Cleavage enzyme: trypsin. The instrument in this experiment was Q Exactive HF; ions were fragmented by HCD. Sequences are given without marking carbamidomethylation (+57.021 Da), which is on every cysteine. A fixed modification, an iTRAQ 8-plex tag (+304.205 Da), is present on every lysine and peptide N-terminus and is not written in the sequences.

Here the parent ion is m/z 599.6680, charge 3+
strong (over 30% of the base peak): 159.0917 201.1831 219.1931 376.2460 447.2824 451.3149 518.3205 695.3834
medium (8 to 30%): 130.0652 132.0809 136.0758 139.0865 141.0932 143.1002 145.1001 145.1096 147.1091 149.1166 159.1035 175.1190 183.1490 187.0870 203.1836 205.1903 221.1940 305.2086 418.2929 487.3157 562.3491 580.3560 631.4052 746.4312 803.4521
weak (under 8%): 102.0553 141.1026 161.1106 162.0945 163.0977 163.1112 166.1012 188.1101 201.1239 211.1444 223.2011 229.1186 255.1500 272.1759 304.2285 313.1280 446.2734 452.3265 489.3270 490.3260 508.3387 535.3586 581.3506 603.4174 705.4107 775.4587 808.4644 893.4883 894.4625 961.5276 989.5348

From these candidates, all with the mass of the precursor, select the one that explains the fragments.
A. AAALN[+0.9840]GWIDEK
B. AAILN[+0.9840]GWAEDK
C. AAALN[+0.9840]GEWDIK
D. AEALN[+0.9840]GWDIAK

A, namely AAALN[+0.9840]GWIDEK. b and y ions that find a matching peak: 11 for A, 4 for B, 7 for C and 2 for D.

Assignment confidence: 99%
What each peak is: 102.06 = immonium E, 159.09 = immonium W, 201.12 = internal LN[+0.9840]-CO, 229.12 = internal LN[+0.9840], 305.21 = cleaved tag, 376.25 = b1+, 447.28 = b2+, 451.31 = y1+, 490.33 = a3+, 518.32 = b3+, 562.35 = y2-H2O+, 580.36 = y2+, 631.41 = b4+, 695.38 = y3+, 746.43 = b5+, 775.46 = a6+, 803.45 = b6+, 808.46 = y4+, 961.53 = a7+, 989.53 = b7+